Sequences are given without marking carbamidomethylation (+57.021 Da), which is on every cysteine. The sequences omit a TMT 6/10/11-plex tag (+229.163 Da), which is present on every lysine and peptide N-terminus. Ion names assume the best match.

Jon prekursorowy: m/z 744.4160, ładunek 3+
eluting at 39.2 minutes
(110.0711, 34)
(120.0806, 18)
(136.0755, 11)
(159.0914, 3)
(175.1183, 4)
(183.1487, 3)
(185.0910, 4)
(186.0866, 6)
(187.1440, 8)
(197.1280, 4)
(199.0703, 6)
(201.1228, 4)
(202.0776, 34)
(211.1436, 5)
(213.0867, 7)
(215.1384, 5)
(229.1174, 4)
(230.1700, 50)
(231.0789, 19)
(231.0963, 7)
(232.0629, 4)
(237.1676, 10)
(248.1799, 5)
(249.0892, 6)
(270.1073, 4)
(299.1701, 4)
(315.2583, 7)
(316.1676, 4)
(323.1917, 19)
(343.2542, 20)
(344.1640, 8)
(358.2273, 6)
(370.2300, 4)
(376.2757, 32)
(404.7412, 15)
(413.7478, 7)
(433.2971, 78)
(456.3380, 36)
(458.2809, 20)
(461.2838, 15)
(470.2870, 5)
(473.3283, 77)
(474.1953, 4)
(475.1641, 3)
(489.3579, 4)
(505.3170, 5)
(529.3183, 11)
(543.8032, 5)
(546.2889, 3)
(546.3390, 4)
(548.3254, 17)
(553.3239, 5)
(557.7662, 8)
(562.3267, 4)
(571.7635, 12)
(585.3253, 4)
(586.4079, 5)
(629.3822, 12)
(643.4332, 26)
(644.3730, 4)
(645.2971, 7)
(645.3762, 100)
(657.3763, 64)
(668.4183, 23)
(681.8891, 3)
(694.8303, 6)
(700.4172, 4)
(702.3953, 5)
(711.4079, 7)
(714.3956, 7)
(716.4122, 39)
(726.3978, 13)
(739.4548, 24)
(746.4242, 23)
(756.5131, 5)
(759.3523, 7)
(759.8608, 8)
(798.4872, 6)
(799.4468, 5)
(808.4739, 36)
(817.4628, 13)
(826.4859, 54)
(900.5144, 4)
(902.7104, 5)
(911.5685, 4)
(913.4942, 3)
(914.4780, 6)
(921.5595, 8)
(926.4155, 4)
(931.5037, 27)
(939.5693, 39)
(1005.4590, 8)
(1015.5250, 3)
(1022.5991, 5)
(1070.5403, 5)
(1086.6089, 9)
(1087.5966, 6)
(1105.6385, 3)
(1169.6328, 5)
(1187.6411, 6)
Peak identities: y1 (376.2757); y2 (433.2971); y3 (548.3254); y4 (645.3762); y4(2+) (323.1917); y5 (746.4242); y6 (817.4628); y7 (931.5037); b1 (343.2542); b2 (456.3380); b4 (668.4183); b5 (739.4548); b6 (826.4859); b7 (939.5693); b8 (1086.6089); y6-H2O (799.4468); y7-H2O (913.4942); y7-NH3 (914.4780); b6-H2O (808.4739); b7-H2O (921.5595); b9-H2O (1169.6328); a1 (315.2583); a6 (798.4872); int(LP-CO) (183.1487); int(PD-CO) (185.0910); int(NA) (186.0866); int(TI-CO) (187.1440); int(TI-H2O) (197.1280); int(SL) (201.1228); int(LP) (211.1436); int(PD) (213.0867); int(TI) (215.1384); int(M(ox)T-H2O) (231.0789); int(M(ox)T) (249.0892); int(PDG) (270.1073); int(INA) (299.1701); tag ion (230.1700)
Rank 1: LLPDASLM(ox)TINATPDGK
Confidence: firm, 99%
Runners-up: none in contention
Calculated monoisotopic mass: 2230.2285 Da; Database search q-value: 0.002; Residues whose order the peaks leave open: P3-D4, T9-I10

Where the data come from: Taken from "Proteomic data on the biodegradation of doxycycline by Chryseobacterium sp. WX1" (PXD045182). Sample origin: Chryseobacterium sp. P567. Protease: trypsin. Which instrument and fragmentation? Orbitrap Exploris 480 and HCD.